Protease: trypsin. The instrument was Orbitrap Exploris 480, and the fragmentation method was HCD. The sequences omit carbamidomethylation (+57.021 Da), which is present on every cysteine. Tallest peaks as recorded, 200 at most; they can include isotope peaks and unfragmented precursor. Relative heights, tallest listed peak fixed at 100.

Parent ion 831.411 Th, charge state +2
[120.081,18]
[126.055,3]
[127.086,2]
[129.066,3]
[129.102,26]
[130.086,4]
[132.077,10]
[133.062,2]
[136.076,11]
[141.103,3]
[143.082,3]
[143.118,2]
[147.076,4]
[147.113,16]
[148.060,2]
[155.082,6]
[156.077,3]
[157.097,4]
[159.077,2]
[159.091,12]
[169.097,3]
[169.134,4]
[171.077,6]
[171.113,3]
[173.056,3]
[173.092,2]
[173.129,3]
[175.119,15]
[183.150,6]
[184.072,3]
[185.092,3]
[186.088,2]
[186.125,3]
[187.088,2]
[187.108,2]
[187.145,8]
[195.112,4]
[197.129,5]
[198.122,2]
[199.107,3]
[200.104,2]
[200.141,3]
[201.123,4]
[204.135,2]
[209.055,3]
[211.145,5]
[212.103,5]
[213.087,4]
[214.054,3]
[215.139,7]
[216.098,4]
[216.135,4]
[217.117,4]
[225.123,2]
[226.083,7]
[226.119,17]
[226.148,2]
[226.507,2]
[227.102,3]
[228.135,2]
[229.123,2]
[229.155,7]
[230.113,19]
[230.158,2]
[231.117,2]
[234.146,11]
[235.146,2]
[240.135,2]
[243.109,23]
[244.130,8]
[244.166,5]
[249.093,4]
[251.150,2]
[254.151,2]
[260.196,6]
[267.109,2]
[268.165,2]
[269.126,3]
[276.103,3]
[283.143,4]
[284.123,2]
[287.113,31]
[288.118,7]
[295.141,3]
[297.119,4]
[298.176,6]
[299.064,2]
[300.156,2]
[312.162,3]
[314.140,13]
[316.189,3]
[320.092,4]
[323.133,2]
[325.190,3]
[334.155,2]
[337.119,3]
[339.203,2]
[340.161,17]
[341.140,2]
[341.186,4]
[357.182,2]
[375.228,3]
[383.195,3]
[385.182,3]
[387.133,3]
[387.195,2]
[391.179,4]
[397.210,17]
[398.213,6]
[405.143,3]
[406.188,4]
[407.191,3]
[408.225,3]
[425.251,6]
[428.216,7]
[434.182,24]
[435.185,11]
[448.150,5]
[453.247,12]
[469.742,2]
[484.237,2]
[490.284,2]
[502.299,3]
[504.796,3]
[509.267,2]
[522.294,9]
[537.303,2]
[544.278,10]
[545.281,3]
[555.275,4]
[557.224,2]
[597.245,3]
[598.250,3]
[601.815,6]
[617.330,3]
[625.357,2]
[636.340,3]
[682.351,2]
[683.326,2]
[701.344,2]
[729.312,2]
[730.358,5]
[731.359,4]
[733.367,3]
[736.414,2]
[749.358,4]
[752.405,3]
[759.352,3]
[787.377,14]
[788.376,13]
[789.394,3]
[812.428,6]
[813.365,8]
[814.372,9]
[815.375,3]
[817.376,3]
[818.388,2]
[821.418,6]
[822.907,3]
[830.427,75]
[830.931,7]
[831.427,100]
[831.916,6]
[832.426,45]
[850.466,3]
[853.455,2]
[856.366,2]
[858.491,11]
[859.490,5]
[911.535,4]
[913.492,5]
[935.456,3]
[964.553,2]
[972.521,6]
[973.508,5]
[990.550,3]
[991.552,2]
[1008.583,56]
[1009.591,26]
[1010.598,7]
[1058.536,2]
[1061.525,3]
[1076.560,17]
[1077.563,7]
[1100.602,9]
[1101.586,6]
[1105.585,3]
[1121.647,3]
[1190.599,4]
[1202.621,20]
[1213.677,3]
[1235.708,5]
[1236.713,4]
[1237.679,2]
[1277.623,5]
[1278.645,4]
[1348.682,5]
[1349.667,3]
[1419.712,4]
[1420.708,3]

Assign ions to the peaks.
imm(F): 120.081
y(1)-H2O: 129.102
y(1)-NH3: 130.086
y(1): 147.113
b(2)-NH3: 226.083
b(2): 243.109
y(2): 260.196
b(3)-NH3: 297.119
y(3): 375.228
b(4): 385.182
y(4): 522.294
y(7): 850.466
y(9): 1076.560
y(9) iso1: 1077.563
y(10): 1190.599
y(11): 1277.623
y(12): 1348.682
y(13): 1419.712
y(13) iso1: 1420.708

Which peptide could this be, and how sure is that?
NQAASNPENTIFDIK
ID confidence: 99%
Other contenders: none found

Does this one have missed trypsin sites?
None present.

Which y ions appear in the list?
y1, y2, y3, y4, y7, y9, y10, y11, y12 and y13.

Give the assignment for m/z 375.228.
Peak at m/z 375.228, assigned y(3): the last 3 residues (DIK), charge 1+.

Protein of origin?
Endoplasmic reticulum chaperone BiP (KAR2, A0ABP0BN77, Sporothrix eucalyptigena), residues 95 to 109 (not unique: other genes encoding it, 1).